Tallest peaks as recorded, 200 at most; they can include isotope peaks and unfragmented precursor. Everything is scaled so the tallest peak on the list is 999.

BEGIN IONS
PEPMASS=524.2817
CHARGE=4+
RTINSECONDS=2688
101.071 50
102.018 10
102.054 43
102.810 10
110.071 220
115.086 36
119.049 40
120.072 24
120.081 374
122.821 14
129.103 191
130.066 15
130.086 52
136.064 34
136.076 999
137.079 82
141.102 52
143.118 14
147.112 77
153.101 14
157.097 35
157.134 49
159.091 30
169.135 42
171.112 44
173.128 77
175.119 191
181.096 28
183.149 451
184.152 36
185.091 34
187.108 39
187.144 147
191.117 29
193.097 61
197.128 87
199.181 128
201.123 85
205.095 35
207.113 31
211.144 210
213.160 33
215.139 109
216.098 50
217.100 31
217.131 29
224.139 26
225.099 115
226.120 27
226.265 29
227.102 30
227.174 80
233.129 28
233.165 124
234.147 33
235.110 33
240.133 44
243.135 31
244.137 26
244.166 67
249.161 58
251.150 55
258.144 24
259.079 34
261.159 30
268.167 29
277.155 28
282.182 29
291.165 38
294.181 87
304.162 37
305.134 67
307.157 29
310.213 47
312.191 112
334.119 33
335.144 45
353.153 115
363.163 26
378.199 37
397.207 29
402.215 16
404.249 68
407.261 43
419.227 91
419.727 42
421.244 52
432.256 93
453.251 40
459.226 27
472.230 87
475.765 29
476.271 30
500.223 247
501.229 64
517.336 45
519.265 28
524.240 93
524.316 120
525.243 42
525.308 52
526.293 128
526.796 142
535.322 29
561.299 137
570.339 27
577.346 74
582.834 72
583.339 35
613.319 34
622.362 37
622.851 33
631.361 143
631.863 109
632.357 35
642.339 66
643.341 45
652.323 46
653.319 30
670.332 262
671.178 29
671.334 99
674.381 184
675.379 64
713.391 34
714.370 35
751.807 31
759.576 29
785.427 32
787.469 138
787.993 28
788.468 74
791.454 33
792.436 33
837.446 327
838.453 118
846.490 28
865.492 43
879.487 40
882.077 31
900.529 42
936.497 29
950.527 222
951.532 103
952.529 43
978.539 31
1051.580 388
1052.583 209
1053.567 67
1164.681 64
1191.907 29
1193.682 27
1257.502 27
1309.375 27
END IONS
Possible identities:
1. HSQFLGYPITLYLEKER - 99%
Modifications: none; Chemical formula: C98H148N24O27; Precursor error: +1.5 ppm; Intensity explained: 66%; Cleavages seen: 15 of 16; Measured neutral mass: 2093.098 Da
Fragment matches: [(175.12, "y1"), (304.16, "y2"), (432.26, "y3"), (561.30, "y4"), (674.38, "y5"), (837.45, "y6"), (419.23, "y6²⁺"), (950.53, "y7"), (475.77, "y7²⁺"), (1051.58, "y8"), (526.29, "y8²⁺"), (582.83, "y9²⁺"), (631.36, "y10²⁺"), (421.24, "y10³⁺"), (225.10, "b2"), (353.15, "b3"), (500.22, "b4"), (307.16, "b5²⁺"), (670.33, "b6"), (622.36, "y10-H2O²⁺"), (622.85, "y10-NH3²⁺"), (335.14, "b3-H2O"), (652.32, "b6-H2O"), (472.23, "a4"), (642.34, "a6"), (143.12, "internal LG-CO"), (171.11, "internal LG"), (183.15, "internal PI-CO"), (187.14, "internal IT-CO"), (197.13, "internal IT-H2O"), (211.14, "internal PI"), (215.14, "internal IT"), (216.10, "internal SQ"), (233.17, "internal FL-CO"), (240.13, "internal EK-H2O"), (243.14, "internal LE"), (249.16, "internal LY-CO"), (258.14, "internal EK"), (261.16, "internal FL"), (277.16, "internal LY"), (294.18, "internal PIT-H2O"), (312.19, "internal PIT"), (101.07, "imm(Q)"), (102.05, "imm(E)"), (110.07, "imm(H)"), (120.08, "imm(F)"), (136.08, "imm(Y)"), (137.08, "imm(Y)+i"), (184.15, "internal PI-CO+i"), (419.73, "y6²⁺+i"), (476.27, "y7²⁺+i"), (501.23, "b4+i"), (526.80, "y8²⁺+i"), (583.34, "y9²⁺+i"), (631.86, "y10²⁺+i"), (643.34, "a6+i"), (671.33, "b6+i"), (675.38, "y5+i"), (838.45, "y6+i"), (951.53, "y7+i"), (952.53, "y7+2i"), (1052.58, "y8+i")]

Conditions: Conditions of this sample: run type: standard. Ion dissociation was performed by HCD. Source: synthetic peptides.